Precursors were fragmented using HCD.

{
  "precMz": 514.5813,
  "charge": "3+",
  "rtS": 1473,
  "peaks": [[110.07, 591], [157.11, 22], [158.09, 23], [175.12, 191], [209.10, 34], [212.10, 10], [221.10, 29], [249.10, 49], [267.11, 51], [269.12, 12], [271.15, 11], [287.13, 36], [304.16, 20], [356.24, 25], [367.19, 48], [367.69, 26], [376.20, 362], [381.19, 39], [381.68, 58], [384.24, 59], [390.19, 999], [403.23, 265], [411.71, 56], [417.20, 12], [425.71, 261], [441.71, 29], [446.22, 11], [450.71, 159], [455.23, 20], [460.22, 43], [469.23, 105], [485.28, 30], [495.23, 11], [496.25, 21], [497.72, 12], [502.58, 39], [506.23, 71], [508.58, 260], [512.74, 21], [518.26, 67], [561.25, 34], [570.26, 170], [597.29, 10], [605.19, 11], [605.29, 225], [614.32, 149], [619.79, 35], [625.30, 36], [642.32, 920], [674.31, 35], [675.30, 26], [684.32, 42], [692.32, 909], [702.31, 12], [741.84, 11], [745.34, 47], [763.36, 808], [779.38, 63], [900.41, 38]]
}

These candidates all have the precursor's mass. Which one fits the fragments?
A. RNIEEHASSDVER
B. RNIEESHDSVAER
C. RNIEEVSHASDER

A, sequence RNIEEHASSDVER. b and y ions that find a matching peak: 20 for A, 9 for B and 10 for C.

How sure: very high, 99%
Fragment annotation: y1 +R 175.12; y2 +E 304.16; y3 +V 403.23; y4 +D 518.26; y5 +S 605.29; y6 +S 692.32; y7 +A 763.36; y8 +H 900.41; y8^2 450.71; b2 +RN 271.15; b3 +I 384.24; b5 +EE 642.32; b6 +H 779.38; b6^2 390.19; b7^2 +A 425.71; b8^2 +S 469.23; b9^2 +S 512.74; b10^2 +D 570.26; b11^2 +V 619.79; b12^2 +E 684.32; y1-H2O 157.11; y1-NH3 158.09; y2-NH3 287.13; y6-H2O 674.31; y7-H2O 745.34; y8-H2O^2 441.71; y9-H2O^2 506.23; b4-NH3 496.25; b5-NH3 625.30; b6-H2O^2 381.19; b6-NH3^2 381.68; b7-NH3^2 417.20; b8-H2O^2 460.22; b10-H2O^2 561.25; a3 356.24; a5 614.32; parent-H2O^3 508.58; HA internal 209.10; EH-H2O internal 249.10; EH internal 267.11; H immonium 110.07